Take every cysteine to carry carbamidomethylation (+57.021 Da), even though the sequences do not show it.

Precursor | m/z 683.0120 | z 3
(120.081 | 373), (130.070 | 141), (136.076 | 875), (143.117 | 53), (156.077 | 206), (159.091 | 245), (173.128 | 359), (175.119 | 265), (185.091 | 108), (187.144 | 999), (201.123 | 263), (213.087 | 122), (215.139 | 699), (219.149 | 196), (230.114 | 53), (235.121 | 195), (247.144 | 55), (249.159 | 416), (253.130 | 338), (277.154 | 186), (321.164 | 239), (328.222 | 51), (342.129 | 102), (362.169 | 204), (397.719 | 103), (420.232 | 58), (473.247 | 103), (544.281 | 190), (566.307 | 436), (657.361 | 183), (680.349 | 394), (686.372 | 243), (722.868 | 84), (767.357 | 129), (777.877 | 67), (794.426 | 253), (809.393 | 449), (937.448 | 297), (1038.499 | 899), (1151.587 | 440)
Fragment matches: y1 +R (175.119) | y4 +SPN (473.247) | y5 +A (544.281) | y6 +L (657.361) | y7 +H (794.426) | y7^2+ (397.719) | y13^2+ (722.868) | b2 +VF (247.144) | b3 +D (362.169) | y14-H2O^2+ (777.877) | a2 (219.149) | imm F (120.081)
Candidates, best first: {"VFDLQFSTDSIHLASPNR": "90%"}
Modifications: none | Molecular formula: C91H139N25O29 | Theoretical neutral mass: 2046.0171 Da | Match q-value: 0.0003 | Organism: Mus musculus | Observed mass: 2046.014 Da | Order taken from the database: V1-F2, L4-Q5, F6-I11, S15-N17

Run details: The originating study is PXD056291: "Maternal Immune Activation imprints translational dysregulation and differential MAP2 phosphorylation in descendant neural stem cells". Organism(s): Mus musculus. Proteins were cut into peptides with trypsin. The measurements were made on Q Exactive.